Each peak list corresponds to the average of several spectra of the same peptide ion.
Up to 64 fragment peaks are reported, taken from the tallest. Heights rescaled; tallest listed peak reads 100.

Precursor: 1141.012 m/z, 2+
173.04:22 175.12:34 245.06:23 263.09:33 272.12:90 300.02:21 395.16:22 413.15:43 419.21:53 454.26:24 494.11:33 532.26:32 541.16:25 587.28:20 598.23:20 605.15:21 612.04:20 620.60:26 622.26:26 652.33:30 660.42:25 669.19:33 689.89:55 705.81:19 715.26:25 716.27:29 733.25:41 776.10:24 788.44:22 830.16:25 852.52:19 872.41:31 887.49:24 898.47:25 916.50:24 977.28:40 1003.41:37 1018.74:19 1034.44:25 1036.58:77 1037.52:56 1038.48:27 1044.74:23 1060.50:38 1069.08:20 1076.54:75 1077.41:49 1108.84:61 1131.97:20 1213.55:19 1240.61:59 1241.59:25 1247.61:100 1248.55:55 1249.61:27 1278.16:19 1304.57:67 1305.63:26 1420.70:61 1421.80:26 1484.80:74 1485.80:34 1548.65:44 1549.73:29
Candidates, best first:
1. AGSGGM[+15.9949]QQPM[+15.9949]PM[+15.9949]GSQQQIFPR, 99%
Molecular formula: C93H149N29O32S3; Calculated mass: 2280.0086 Da; Share of listed intensity explained: 35%; Residues whose order the peaks leave open: A1-Q7, P11-M12
Fragment ions: y1 175.12 | a4 245.06 | y2 272.12 | y3 419.21 | y4 532.26 | b7-H2O 587.28 | b7 605.15 | y5 660.42 | b8-H2O 715.26 | b8-NH3 716.27 | b8 733.25 | y6 788.44 | b9 830.16 | y7-H2O 898.47 | y7 916.50 | b10 977.28 | y8 1003.41 | y9 1060.50 | p-H2O²⁺ 1131.97 | y11 1304.57 | y11 M+1 1305.63 | y13 1548.65 | y13 M+1 1549.73

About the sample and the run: Sample species: Zea mays. Peptides were fragmented with HCD. Fragment tolerance: 0.5 m/z.